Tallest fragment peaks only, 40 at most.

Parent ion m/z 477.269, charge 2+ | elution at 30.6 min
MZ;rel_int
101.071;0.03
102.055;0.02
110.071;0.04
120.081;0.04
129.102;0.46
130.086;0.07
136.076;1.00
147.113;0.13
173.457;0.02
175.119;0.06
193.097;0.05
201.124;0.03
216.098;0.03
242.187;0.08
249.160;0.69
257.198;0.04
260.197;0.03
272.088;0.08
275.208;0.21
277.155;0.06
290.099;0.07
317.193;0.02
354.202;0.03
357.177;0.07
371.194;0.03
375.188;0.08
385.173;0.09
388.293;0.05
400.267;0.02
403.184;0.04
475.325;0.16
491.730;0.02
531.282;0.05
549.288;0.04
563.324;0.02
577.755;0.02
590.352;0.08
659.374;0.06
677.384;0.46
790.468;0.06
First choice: YISDSIKK, very high
Elemental formula: C43H72N10O14
Matched intensity: 83%
Bonds covered: 7 of 7
Precursor neutral mass: 952.523 Da
Order not fixed by the main ion series: none
Fragment annotation:
129.102 y1-H2O
130.086 y1-NH3
136.076 imm(Y)
147.113 y1
201.124 internal-IS
242.187 internal-IK
249.160 a2
257.198 y2-H2O
272.088 internal-SDS-H2O
275.208 y2
277.155 b2
290.099 internal-SDS
388.293 y3
403.184 internal-ISDS
475.325 y4
590.352 y5
659.374 y6-H2O
677.384 y6
790.468 y7

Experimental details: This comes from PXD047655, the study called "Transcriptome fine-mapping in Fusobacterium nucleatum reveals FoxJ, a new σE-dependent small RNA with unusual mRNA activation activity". The sample was prepared from Fusobacterium nucleatum subsp. nucleatum ATCC 23726. Sample conditions: strain: ATCC 23726; material: cells; genome: NZ_CP028109.1. Digestion enzyme: trypsin. Mass spectrometer: Orbitrap Fusion. Fragmentation method: HCD.